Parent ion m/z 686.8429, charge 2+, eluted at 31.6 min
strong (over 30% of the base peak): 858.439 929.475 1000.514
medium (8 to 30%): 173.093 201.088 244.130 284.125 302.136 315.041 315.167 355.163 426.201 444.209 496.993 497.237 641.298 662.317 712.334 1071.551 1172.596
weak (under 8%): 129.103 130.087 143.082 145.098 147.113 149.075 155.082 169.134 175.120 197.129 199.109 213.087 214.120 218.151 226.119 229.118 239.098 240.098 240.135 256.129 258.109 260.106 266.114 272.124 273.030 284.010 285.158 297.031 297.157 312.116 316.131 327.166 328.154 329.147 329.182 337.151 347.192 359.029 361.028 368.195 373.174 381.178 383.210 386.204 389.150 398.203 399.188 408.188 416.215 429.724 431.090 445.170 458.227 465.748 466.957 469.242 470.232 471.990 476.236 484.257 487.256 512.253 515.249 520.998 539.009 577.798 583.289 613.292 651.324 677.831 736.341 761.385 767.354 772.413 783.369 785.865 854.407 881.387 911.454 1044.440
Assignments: y1 at 147.11, y2 at 218.15, y3 at 347.19, y4 at 476.24, y5 at 662.32, y6 at 761.39, y7 at 858.44, y7^2 at 429.72, y8 at 929.48, y9 at 1000.51, y10 at 1071.55, y11 at 1172.60, y12^2 at 651.32, b2 at 201.09, b3 at 302.14, b4 at 373.17, b5 at 444.21, b6 at 515.25, y1-H2O at 129.10, y1-NH3 at 130.09, y3-H2O at 329.18, y4-H2O at 458.23, y11-H2O^2 at 577.80, b3-H2O at 284.13, b4-H2O at 355.16, b5-H2O at 426.20, b6-H2O at 497.24, a2 at 173.09, a5 at 416.22, a6 at 487.26, internal AA at 143.08, internal PV-CO at 169.13, internal PV at 197.13, internal AAA at 214.12, internal TAA-H2O at 226.12, internal AAP at 240.14, internal TAA at 244.13, internal TAAA at 315.17, internal WE at 316.13, internal PVW at 383.21, internal WEE at 445.17, internal PVWE at 512.25, internal PVWEE at 641.30, internal PVWEEA at 712.33
Putative peptide: AETAAAPVWEEAK
Confidence in the match: 99%
PTMs: none | Chemical formula: C61H93N15O21 | Calculated monoisotopic mass: 1371.6670 Da | Intensity explained: 75% | Backbone bonds with an ion: 12 of 12 | From protein: Cytosolic 5'-nucleotidase 1A (NT5C1A, Q9BXI3) | Protein positions: 19-31 | Neutral mass: 1371.671 Da | Stretches of unproven order: none

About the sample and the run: Derived from Homo sapiens. How were the ions fragmented? By HCD.